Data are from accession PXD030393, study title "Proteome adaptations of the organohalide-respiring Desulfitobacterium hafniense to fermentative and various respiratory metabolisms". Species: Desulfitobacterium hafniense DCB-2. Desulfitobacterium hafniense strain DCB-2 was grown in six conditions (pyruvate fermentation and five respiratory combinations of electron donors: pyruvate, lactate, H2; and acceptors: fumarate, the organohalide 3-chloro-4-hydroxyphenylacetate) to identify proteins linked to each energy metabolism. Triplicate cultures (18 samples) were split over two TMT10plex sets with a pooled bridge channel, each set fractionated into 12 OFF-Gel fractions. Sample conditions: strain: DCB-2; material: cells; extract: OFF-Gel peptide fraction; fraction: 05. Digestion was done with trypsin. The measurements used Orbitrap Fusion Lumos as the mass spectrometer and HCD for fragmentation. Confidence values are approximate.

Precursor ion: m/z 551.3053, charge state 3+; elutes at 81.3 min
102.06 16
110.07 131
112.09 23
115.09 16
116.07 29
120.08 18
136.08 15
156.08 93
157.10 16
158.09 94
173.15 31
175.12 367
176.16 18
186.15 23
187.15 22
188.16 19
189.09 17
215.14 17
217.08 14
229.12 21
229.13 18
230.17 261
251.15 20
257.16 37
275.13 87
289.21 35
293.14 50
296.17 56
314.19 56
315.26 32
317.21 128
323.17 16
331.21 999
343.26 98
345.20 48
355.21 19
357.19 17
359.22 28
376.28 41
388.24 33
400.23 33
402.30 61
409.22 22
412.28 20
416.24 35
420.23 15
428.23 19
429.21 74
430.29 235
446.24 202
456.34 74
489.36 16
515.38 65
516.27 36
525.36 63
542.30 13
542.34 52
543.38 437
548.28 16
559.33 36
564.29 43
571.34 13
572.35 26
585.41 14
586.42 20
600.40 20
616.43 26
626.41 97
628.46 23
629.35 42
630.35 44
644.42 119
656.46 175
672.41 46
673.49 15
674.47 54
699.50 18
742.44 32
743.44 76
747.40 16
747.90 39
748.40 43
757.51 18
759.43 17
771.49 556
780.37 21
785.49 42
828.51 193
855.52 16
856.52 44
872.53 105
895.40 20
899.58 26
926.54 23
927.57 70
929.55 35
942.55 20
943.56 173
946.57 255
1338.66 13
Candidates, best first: {"[TMT6plex]-IISTLDSEGTIHH": 0.99}
Bond coverage: 9 of 12
Species: Desulfitobacterium hafniense
Measured neutral mass: 1650.894 Da
Peptide ends: one end was not made by the enzyme
Fragment assignments: 156.08: y1, 293.14: y2, 564.29: y5, 780.37: y7, 895.40: y8, 343.26: b1, 456.34: b2, 543.38: b3, 644.42: b4, 757.51: b5, 275.13: y2-18, 525.36: b3-18, 626.41: b4-18, 315.26: a1, 515.38: a3, 616.43: a4, 409.22: internal GTIH, 102.06: E immonium, 110.07: H immonium, 230.17: whole tag